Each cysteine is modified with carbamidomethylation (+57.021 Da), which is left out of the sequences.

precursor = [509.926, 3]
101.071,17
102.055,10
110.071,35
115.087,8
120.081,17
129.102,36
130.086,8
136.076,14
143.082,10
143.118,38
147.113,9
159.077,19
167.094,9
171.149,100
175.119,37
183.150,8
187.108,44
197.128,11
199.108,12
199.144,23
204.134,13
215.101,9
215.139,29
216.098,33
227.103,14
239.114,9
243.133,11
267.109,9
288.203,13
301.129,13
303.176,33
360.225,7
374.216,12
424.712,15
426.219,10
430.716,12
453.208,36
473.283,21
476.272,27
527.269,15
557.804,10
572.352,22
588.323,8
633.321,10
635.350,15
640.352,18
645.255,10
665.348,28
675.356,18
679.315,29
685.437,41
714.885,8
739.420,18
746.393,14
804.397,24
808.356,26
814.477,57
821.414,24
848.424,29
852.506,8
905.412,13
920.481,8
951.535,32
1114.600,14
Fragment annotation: y1 at 175.119, imm H at 110.071, a2 at 215.139, y7 at 739.420, y6 at 640.352, y5 at 527.269, b2 at 243.133, imm E at 102.055, y4 at 426.219, y8 at 852.506
Peptide candidates:
1) LEGCSEIVLTHGGR	90%
Elemental formula: C63H106N20O22S | Backbone bonds with an ion: 7 of 13 | Protein match: 3'-phosphoadenosine 5'-phosphosulfate synthase 2 (PAPSS2, A0A3Q2HJZ9) | Position in protein: 315-328 | Observed mass: 1526.756 Da | Order taken from the database: L1-E2, G3-E6, H11-G13
Another precursor seems to contribute: VVSQYHELVVQAR, 3+, precursor 509.95. Ions: b2 at 199.144, y3 at 374.216, y4 at 473.283, y5 at 572.352, y6 at 685.437, y7 at 814.477, y8 at 951.535, y9 at 1114.600

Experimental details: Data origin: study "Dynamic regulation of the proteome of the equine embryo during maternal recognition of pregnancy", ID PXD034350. The material is from Equus caballus. Sample conditions: material: embryo (conceptus). Peptides were produced with trypsin as the protease. Measured on Q Exactive HF (HCD).